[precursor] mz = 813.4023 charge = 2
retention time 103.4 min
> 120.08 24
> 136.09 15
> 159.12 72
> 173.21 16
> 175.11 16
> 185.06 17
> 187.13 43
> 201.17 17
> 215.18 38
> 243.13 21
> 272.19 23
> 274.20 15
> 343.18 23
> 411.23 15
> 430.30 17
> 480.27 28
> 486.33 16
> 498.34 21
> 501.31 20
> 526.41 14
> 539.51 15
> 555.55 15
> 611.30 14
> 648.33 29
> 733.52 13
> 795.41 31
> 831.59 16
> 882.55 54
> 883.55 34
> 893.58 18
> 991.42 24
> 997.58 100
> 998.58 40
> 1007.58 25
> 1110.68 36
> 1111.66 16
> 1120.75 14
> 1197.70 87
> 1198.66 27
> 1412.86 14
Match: ELWSIDSFFASAPR (confidence 0.99)
Mods: none | Precursor mass error: +0.9 ppm | Explained intensity: 69% | Protein match: Glycosyltransferase family protein (TGME49_266320, S8EZ51) | Protein's organism: Toxoplasma gondii | Neutral mass: 1624.790 Da | Order not shown by the fragments: E1-L2
Identified fragments:
175.11	y1+
272.19	y2+
343.18	y3+
430.30	y4+
501.31	y5+
648.33	y6+
795.41	y7+
882.55	y8+
997.58	y9+
1110.68	y10+
1197.70	y11+
243.13	b2+
411.23	b3-H2O+
498.34	b4-H2O+
611.30	b5-H2O+
215.18	a2+
120.08	imm(F)
159.12	imm(W)
883.55	y8+ 13C
998.58	y9+ 13C
1111.66	y10+ 13C
1198.66	y11+ 13C

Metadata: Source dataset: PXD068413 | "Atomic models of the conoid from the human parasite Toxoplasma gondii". Organism of origin: Toxoplasma gondii. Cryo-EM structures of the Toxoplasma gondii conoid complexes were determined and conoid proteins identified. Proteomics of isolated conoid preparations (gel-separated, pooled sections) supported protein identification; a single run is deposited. Digestion protease: trypsin. Source instrument: Orbitrap Eclipse. The fragment scans are low resolution (about ±0.5 m/z).